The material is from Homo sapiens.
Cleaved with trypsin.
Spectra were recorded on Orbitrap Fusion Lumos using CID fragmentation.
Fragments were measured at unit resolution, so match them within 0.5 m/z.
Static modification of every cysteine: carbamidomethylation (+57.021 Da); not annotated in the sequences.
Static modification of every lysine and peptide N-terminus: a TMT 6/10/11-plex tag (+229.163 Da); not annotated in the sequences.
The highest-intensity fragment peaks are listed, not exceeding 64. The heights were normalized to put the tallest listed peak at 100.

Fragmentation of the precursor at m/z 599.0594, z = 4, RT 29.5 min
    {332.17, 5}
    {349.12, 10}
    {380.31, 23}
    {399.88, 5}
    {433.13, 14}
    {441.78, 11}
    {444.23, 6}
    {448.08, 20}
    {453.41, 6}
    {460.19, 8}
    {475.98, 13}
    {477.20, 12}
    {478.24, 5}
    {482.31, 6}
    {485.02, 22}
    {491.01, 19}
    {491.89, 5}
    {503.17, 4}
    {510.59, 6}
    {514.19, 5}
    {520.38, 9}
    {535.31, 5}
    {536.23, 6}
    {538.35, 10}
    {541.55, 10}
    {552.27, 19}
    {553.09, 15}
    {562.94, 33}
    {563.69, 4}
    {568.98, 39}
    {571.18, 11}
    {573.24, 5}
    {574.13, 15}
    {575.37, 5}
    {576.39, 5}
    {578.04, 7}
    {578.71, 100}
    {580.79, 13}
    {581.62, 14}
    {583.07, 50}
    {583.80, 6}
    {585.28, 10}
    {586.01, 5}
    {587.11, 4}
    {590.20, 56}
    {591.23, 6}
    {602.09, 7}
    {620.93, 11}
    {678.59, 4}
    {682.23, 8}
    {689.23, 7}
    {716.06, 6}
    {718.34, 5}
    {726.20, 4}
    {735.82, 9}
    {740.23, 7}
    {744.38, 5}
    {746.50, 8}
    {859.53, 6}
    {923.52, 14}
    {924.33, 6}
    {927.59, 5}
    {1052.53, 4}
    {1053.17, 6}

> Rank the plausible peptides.
- GKDESQHTESM(ox)VLQSSR [99%]

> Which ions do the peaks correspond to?
y5 = 590.20; b3(2+) = 380.31; b8(3+) = 448.08; b6(2+) = 552.27; b9(3+) = 491.01; y8 = 923.52; b7(2+) = 620.93; y3 = 349.12; b9(2+) = 735.82; y4-17 = 460.19; y6 = 689.23; y5 isotope = 591.23; y8 isotope = 924.33; y5-17 = 573.24; y9 = 1052.53

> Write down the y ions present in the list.
y3, y5, y6, y8 and y9.

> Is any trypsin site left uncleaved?
Uncut after K2; total 1.

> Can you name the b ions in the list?
b3, b6, b7, b8 and b9.